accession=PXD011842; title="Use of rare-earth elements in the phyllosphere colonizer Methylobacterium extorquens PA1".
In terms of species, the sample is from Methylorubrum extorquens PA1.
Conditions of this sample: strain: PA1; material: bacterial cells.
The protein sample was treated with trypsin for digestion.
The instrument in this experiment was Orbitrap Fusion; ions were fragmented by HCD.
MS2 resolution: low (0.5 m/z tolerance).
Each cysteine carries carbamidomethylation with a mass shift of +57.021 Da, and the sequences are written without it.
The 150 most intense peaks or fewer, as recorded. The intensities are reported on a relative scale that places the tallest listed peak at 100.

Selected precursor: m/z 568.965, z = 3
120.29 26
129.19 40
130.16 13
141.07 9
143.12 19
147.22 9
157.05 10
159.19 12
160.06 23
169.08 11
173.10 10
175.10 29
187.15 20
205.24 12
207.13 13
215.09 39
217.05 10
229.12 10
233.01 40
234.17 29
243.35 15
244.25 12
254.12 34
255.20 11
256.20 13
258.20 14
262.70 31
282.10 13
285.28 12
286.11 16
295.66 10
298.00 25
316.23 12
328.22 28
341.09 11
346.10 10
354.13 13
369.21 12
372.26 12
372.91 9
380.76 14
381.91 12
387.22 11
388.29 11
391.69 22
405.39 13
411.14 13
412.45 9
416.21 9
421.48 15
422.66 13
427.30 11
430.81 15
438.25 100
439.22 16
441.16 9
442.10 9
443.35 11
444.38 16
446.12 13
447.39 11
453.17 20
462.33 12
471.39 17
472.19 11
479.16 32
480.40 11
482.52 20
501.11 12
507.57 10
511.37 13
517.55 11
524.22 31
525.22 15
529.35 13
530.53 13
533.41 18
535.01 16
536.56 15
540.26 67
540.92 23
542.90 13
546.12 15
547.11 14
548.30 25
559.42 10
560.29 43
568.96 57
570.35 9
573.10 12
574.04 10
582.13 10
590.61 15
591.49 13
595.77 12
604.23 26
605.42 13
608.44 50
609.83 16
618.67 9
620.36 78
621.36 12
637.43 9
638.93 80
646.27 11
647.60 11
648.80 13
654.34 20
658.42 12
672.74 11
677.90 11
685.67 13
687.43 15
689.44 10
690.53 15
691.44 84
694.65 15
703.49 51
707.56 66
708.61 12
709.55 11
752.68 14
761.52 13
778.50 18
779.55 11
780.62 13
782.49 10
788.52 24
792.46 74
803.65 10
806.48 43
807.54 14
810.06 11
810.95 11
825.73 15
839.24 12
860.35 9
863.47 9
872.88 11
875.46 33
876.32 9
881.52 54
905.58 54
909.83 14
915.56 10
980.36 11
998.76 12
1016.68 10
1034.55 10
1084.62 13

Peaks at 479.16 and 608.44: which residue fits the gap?
That is a gap of 129.28, so it matches glutamate (E) (residue mass 129.04).

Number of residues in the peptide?
The peptide has 16 residues.

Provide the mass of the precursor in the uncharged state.
1703.873 Da, i.e. (m/z − 1.00728) × 3.

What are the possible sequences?
EGLEGGEKVVVEGFQK (0.99)

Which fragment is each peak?
imm. F at 120.29, y_1-H2O at 129.19, y_1 at 147.22, b_2 at 187.15, y_4 at 479.16, y_9++ at 517.55, y_10++ at 582.13, y_5 at 608.44, y_12++ at 638.93, y_13++ at 703.49, y_6 at 707.56, y_6 M+1 at 708.61, y_15++ or y_7-H2O at 788.52, y_7 at 806.48, y_7 M+1 at 807.54, y_8 at 905.58

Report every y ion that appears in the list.
y1, y4, y5, y6, y7, y8, y9, y10, y12 and y13.

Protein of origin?
Efflux transporter periplasmic adaptor subunit (BK022_21470, A0A1S1NWL6), residues 370 to 385 (shared; other genes: 1).

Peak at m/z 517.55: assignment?
The identity of the m/z 517.55 peak is y_9++: the last 9 residues (KVVVEGFQK), charge 2+.

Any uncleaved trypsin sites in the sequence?
Missed sites: 1, after K8.